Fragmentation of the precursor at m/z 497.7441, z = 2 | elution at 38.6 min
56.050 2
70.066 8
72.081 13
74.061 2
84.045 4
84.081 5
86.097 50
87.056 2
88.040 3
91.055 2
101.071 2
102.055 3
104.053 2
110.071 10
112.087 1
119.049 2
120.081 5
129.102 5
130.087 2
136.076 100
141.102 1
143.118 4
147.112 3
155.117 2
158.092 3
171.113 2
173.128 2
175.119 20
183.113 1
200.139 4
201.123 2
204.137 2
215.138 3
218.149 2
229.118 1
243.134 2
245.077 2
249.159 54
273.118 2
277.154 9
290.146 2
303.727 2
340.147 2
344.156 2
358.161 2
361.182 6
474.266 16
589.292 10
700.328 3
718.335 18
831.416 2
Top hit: YLEDLADR
Assignment confidence: 0.99
Could also be: -
Modifications: none
Mass error: -3.1 ppm
Explained intensity: 79%
Protein match: Enolase (eno, A0A3F3HFR4)
Position in protein: 275-282
Precursor neutral mass: 993.474 Da
Identified fragments:
| m/z | ion |
|---|---|
| 84.045 | imm(E-H2O) |
| 86.097 | imm(L/I) |
| 88.040 | imm(D) |
| 102.055 | imm(E) |
| 112.087 | imm(R-NH3) |
| 136.076 | imm(Y) |
| 158.092 | y1-NH3+ |
| 175.119 | y1+ |
| 201.123 | int(DL-CO) |
| 215.138 | int(LE-CO) |
| 229.118 | int(DL) |
| 243.134 | int(LE) |
| 245.077 | int(ED) |
| 249.159 | a2+ |
| 273.118 | y2-NH3+ |
| 277.154 | b2+ |
| 290.146 | y2+ |
| 340.147 | int(LED-H2O) |
| 344.156 | y3-NH3+ |
| 358.161 | int(LED) |
| 361.182 | y3+ |
| 474.266 | y4+ |
| 589.292 | y5+ |
| 700.328 | y6-H2O+ |
| 718.335 | y6+ |
| 831.416 | y7+ |

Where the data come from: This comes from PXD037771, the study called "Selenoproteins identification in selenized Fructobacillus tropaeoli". Sampled organism(s): Fructobacillus tropaeoli. Proteolysis was carried out with trypsin. Note that the data were acquired on Q Exactive HF with HCD fragmentation.